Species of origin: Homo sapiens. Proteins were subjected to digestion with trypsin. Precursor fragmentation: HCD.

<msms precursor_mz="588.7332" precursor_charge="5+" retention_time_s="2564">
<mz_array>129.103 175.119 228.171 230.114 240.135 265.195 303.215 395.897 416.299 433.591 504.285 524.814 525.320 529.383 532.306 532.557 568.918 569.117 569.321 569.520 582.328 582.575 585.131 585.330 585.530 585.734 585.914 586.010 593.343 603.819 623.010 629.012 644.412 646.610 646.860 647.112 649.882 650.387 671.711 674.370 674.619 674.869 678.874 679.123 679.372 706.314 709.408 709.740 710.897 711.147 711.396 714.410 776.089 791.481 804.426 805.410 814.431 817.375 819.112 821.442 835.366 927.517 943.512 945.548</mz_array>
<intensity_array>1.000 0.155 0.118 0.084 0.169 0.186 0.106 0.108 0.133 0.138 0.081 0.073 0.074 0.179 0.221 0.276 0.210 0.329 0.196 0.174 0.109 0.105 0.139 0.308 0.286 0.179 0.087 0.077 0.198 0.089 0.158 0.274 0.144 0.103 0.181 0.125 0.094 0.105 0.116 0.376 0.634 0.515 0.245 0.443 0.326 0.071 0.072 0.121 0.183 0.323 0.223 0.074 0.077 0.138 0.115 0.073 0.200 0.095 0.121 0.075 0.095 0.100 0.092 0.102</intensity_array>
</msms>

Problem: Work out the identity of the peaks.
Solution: 569.117 y23⁵⁺ M+1; 585.330 parent-NH3⁵⁺; 585.530 parent-NH3⁵⁺ M+1; 629.012 y15³⁺; 568.918 y23⁵⁺; 814.431 b7; 593.343 y9²⁺; 569.321 y23⁵⁺ M+2; 265.195 y4²⁺; 529.383 y4; 585.734 parent-NH3⁵⁺ M+2; 569.520 y23⁵⁺ M+3; 175.119 y1; 644.412 y5; 585.131 parent-H2O⁵⁺; 433.591 y10³⁺; 791.481 y6; 416.299 y3; 709.740 y17³⁺ M+1; 819.112 y20³⁺; 228.171 b2; 671.711 y16³⁺; 804.426 b20³⁺; 395.897 y9³⁺; 303.215 y2; 650.387 y10²⁺ M+1; 927.517 b8; 649.882 y10²⁺; 504.285 internal-KFDL; 821.442 b14²⁺; 525.320 y8²⁺ M+1; 714.410 y11²⁺; 524.814 y8²⁺; 709.408 y17³⁺

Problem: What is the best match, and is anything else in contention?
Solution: VKEKEAELKEAEKELHEKFDLLKR
Probability: 0.99